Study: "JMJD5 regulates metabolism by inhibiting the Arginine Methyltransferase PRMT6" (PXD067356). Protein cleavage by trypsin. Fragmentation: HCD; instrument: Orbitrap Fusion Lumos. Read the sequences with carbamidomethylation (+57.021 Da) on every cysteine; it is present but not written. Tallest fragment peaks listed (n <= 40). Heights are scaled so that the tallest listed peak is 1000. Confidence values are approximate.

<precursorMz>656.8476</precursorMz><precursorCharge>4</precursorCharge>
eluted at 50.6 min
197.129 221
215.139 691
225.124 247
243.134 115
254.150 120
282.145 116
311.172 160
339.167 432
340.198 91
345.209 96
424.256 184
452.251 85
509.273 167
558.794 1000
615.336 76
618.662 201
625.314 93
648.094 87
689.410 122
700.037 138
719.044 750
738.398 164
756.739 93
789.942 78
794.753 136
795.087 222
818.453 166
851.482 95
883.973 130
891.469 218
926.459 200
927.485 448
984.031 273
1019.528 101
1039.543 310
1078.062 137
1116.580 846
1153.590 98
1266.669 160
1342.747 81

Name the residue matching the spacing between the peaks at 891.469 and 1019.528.
For a gap of 128.059, the match is glutamine (Q), with residue mass 128.059.

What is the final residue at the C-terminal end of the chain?
Lysine (K).

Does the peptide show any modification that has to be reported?
Modifications to report: none.

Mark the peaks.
{"689.410": "y5", "345.209": "y5²⁺", "891.469": "y7", "1019.528": "y8", "1116.580": "y9", "558.794": "y9²⁺", "615.336": "y10²⁺", "1342.747": "y11", "789.942": "y13²⁺", "818.453": "y14²⁺", "883.973": "y15²⁺", "927.485": "y16²⁺", "618.662": "y16³⁺", "984.031": "y17²⁺", "700.037": "y18³⁺", "1078.062": "y19²⁺", "719.044": "y19³⁺", "756.739": "y20³⁺", "794.753": "y22³⁺", "243.134": "b2", "225.124": "b2-H2O", "282.145": "b3-H2O", "339.167": "b4-H2O", "452.251": "b5-H2O", "509.273": "b6-H2O", "215.139": "a2", "795.087": "y22³⁺ isotope"}

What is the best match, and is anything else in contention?
ELGGLGMLSMGHVLIPQSDLRWSK [firm]

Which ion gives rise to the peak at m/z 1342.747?
m/z 1342.747 is due to y11, that is, the last 11 residues (LIPQSDLRWSK), charge 1+.